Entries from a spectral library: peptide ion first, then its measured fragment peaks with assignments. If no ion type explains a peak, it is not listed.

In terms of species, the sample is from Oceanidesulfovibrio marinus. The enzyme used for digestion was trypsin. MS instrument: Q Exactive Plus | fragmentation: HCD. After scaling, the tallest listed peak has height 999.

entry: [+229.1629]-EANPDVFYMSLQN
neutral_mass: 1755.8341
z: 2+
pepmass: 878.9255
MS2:
101.071 -- 142 [Q immonium],
104.053 -- 79 [M immonium],
120.081 -- 823 [F immonium],
133.061 -- 56 [y1+],
136.076 -- 985 [Y immonium],
173.128 -- 190 [internal-SL-CO],
201.069 -- 52 [internal-MS-H2O],
201.123 -- 239 [internal-SL],
213.087 -- 56 [internal-PD],
219.080 -- 72 [internal-MS],
230.170 -- 154 [cleaved tag],
242.150 -- 315 [internal-LQ],
243.109 -- 708 [y2-H2O+],
244.093 -- 600 [y2-NH3+],
261.119 -- 566 [y2+],
267.116 -- 57 [internal-YM-CO],
283.143 -- 149 [internal-FY-CO],
295.110 -- 70 [internal-YM],
311.138 -- 155 [internal-FY],
329.182 -- 142 [internal-SLQ],
357.176 -- 78 [y3-NH3+],
359.212 -- 82 [b1+],
364.132 -- 330 [internal-YMS-H2O],
374.202 -- 85 [y3+],
382.142 -- 71 [internal-YMS],
430.249 -- 108 [b2+],
444.207 -- 48 [y4-NH3+],
460.222 -- 61 [internal-MSLQ],
461.235 -- 60 [y4+],
516.297 -- 42 [a3+],
544.293 -- 505 [b3+],
756.372 -- 742 [b5+],
827.445 -- 50 [a6+],
855.440 -- 999 [b6+],
974.513 -- 62 [a7+],
1002.509 -- 879 [b7+],
1137.578 -- 57 [a8+],
1165.573 -- 305 [b8+],
1296.612 -- 116 [b9+],
1365.632 -- 139 [b10-H2O+],
1383.648 -- 86 [b10+]
Probability: 99%

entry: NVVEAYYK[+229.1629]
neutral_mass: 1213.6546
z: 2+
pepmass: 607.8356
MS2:
136.076 -- 183 [Y immonium],
186.123 -- 999 [a2+],
201.123 -- 99 [internal-VE-CO],
214.118 -- 850 [b2+],
229.118 -- 224 [internal-VE],
230.170 -- 422 [cleaved tag],
295.175 -- 36 [b3-H2O+],
300.155 -- 170 [internal-VEA],
313.186 -- 274 [b3+],
376.275 -- 544 [y1+],
442.229 -- 98 [b4+],
513.265 -- 36 [b5+],
539.338 -- 641 [y2+],
702.401 -- 392 [y3+],
773.438 -- 402 [y4+],
884.470 -- 59 [y5-H2O+],
902.481 -- 351 [y5+],
1001.550 -- 212 [y6+]
Probability: 99%

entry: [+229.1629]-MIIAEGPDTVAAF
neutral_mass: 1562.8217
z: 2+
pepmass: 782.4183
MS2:
120.081 -- 518 [F immonium],
166.086 -- 399 [y1+],
230.170 -- 552 [cleaved tag],
237.123 -- 166 [y2+],
270.108 -- 309 [internal-GPD],
296.124 -- 834 [internal-PDT-H2O],
314.132 -- 178 [internal-PDT],
371.155 -- 142 [internal-GPDT],
474.295 -- 218 [b2+],
587.378 -- 609 [b3+],
658.415 -- 609 [b4+],
787.457 -- 999 [b5+],
844.479 -- 846 [b6+],
1056.561 -- 176 [b8+],
1139.597 -- 275 [b9-H2O+],
1157.609 -- 147 [b9+]
Probability: 99%

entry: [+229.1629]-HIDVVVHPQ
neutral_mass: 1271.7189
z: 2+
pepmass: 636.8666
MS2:
110.071 -- 430 [H immonium],
147.076 -- 161 [y1+],
227.102 -- 59 [y2-NH3+],
230.170 -- 314 [cleaved tag],
244.129 -- 999 [y2+],
347.708 -- 36 [b4++],
363.177 -- 65 [y3-H2O+],
367.229 -- 74 [b1+],
381.187 -- 64 [y3+],
397.242 -- 37 [b5++],
480.313 -- 54 [b2+],
515.306 -- 63 [b7++],
595.340 -- 137 [b3+],
694.409 -- 129 [b4+],
793.476 -- 218 [b5+],
892.545 -- 306 [b6+],
1001.614 -- 54 [a7+],
1029.608 -- 98 [b7+]
Probability: 99%

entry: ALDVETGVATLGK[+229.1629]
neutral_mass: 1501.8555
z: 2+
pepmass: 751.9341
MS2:
157.133 -- 68 [a2+],
185.128 -- 75 [b2+],
230.170 -- 999 [cleaved tag],
300.155 -- 299 [b3+],
344.144 -- 34 [internal-DVE],
371.228 -- 56 [a4+],
376.275 -- 212 [y1+],
399.223 -- 44 [b4+],
433.296 -- 414 [y2+],
546.380 -- 181 [y3+],
647.429 -- 224 [y4+],
686.331 -- 37 [b7+],
718.466 -- 378 [y5+],
817.533 -- 69 [y6+],
874.555 -- 165 [y7+],
975.604 -- 151 [y8+],
1104.649 -- 84 [y9+]
Probability: 99%